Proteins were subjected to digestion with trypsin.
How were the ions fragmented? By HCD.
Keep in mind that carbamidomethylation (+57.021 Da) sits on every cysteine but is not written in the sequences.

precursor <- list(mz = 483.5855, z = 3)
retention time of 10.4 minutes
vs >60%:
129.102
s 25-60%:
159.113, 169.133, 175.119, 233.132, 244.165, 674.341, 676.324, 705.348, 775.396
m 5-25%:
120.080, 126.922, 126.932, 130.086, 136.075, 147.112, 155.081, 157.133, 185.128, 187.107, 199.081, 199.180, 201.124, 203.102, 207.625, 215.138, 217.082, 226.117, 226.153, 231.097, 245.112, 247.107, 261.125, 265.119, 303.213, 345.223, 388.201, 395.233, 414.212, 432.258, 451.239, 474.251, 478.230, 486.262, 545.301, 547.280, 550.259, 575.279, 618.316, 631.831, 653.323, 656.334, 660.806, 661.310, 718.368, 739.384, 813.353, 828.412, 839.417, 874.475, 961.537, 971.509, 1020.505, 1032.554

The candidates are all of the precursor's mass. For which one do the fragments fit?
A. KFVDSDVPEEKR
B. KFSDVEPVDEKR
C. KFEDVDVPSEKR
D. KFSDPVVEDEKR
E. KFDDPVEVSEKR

The answer is D, KFSDPVVEDEKR.

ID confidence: 0.99
Fragment matches:
Imm-F: 120.080
y(1): 175.119
y(3)-H2O^2: 207.625
y(2): 303.213
y(6)^2: 388.201
y(3): 432.258
b(4): 478.230
y(8)^2: 486.262
y(4): 547.280
b(5): 575.279
b(6)-H2O: 656.334
b(6): 674.341
y(5): 676.324
y(6): 775.396
y(7): 874.475
y(8): 971.509